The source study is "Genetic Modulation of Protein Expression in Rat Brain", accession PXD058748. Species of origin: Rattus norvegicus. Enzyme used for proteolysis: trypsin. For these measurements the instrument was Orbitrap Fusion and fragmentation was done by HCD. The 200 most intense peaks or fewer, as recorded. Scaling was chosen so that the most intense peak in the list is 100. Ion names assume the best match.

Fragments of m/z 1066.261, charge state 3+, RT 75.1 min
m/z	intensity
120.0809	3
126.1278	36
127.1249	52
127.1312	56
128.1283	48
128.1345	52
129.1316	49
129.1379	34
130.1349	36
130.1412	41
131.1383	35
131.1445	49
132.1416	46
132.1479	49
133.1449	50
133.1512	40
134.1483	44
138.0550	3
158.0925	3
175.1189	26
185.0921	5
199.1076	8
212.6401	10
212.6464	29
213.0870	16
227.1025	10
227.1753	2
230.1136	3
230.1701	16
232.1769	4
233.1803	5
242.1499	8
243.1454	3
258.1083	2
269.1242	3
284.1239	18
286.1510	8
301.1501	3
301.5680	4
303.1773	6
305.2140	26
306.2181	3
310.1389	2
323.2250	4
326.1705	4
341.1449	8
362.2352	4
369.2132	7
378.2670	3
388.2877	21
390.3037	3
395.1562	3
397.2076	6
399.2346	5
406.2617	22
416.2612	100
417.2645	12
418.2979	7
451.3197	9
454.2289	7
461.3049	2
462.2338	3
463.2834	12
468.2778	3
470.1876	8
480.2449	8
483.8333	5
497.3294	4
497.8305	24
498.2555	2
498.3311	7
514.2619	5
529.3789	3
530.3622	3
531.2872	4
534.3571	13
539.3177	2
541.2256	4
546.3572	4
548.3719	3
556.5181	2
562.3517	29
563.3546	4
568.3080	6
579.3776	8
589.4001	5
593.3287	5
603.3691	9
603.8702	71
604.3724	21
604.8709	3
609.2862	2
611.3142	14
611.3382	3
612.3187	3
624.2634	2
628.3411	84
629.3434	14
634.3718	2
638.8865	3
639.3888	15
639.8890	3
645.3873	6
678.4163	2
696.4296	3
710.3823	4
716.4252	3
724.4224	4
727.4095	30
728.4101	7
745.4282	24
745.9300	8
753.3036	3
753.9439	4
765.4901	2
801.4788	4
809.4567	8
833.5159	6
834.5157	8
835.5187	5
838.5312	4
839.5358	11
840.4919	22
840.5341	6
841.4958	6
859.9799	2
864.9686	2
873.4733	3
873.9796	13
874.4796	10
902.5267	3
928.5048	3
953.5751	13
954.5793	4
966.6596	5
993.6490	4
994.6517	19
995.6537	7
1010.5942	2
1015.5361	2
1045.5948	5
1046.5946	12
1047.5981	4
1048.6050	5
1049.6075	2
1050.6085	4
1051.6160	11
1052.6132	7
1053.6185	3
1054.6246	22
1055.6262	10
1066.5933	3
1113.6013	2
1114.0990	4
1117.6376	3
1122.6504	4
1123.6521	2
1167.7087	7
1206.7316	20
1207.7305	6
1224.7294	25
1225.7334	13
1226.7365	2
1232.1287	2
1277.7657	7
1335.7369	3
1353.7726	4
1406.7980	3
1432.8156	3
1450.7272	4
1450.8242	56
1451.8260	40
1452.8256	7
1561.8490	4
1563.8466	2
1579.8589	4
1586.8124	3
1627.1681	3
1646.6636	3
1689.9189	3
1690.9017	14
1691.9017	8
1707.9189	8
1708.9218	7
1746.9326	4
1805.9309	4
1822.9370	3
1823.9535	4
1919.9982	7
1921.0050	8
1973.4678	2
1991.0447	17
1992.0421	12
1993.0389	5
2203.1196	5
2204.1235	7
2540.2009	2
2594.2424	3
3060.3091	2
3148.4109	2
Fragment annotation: y3 416.2612, y5 628.3411, b6++ 603.8702, tag reporter 127.1312, y13 1450.8242, tag reporter 127.1249, tag reporter 128.1345, tag reporter 133.1449, tag reporter 132.1479, tag reporter 129.1316, tag reporter 131.1445, tag reporter 128.1283, tag reporter 132.1416, tag reporter 134.1483, tag reporter 130.1412, y13 isotope 1451.8260, tag reporter 133.1512, tag reporter 126.1278, tag reporter 130.1349, tag reporter 131.1383, tag reporter 129.1379, y6 727.4095, b3 562.3517, tag ion 305.2140, y1 175.1189, y11 1224.7294, b4++ 497.8305, b9++ 745.4282, y9 1054.6246, y7 840.4919, b1 406.2617, b6++ isotope 604.3724, b6 1206.7316, b4 994.6517, internal PDA 284.1239, y18 1991.0447, internal PD 213.0870, b7++ 639.3888, y5 isotope 629.3434, y15-NH3 1690.9017, y5-NH3 611.3142, y8 953.5751, b11++ 873.9796, a3 534.3571, y11 isotope 1225.7334, b2 463.2834, y18 isotope 1992.0421, y3 isotope 417.2645, b11++ isotope 874.4796, internal EP 227.1025, y9 isotope 1055.6262, y15 1707.9189, b9++ isotope 745.9300, internal IQ 242.1499, internal PDQ 341.1449, b10++ 809.4567, y2-NH3 286.1510, y15-NH3 isotope 1691.9017, y17 isotope 1921.0050, internal PDQE 470.1876, internal EP-CO 199.1076, b4++ isotope 498.3311, internal PDIQ 454.2289, y15 isotope 1708.9218, b4 isotope 995.6537, y10 1167.7087, y17 1919.9982, y6 isotope 728.4101, y20 isotope 2204.1235, b7 1277.7657, y13 2nd isotope 1452.8256, y7 isotope 841.4958, b6 isotope 1207.7305, y2 303.1773, internal PEGL 397.2076, internal K(+304.21)PD 645.3873, y4-NH3 514.2619, y20 2203.1196, a4 966.6596, y18 2nd isotope 1993.0389, internal PD-CO 185.0921, internal GVK(+304.21) 589.4001, y3-NH3 399.2346, y6-NH3 710.3823, y16-NH3 1805.9309, internal PDI 326.1705, y4 531.2872, y12 1353.7726, b5++ 546.3572, y14 1579.8589, y14-H2O 1561.8490, b3 isotope 563.3546, y16 isotope 1823.9535, b16-NH3++ 1114.0990, y8 isotope 954.5793, y15-H2O 1689.9189, internal K(+304.21)PDA 716.4252, internal QE-CO 230.1136, a1 378.2670, y5-NH3 isotope 612.3187, b6++ 2nd isotope 604.8709, b7++ isotope 639.8890, y16 1822.9370, internal K(+304.21)P 530.3622, internal PEGLTL 611.3382, y1-NH3 158.0925, y13-H2O 1432.8156, tag ion isotope 306.2181, internal QE 258.1083, y11 2nd isotope 1226.7365, internal PDAPDQ 624.2634, b11-H2O++ 864.9686, internal PEGLT 498.2555, b16-H2O++ 1113.6013, internal LL 227.1753, b14++ 1015.5361
Best hit: (+304.21)-TGVK(+304.21)PDAPDQEPEGLTLLVPDIQR
Confidence in the match: confident, 99%
PTMs: a TMTpro tag on the N-terminus and a TMTpro tag on K4
Chemical formula: C129[13C]14H236N32[15N]4O45
Intensity explained: 83%
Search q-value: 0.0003
Protein match: Dual E2 ubiquitin-conjugating enzyme/E3 ubiquitin-protein ligase BIRC6 (Birc6, A0A0G2JZ53)
Protein's organism: Rattus norvegicus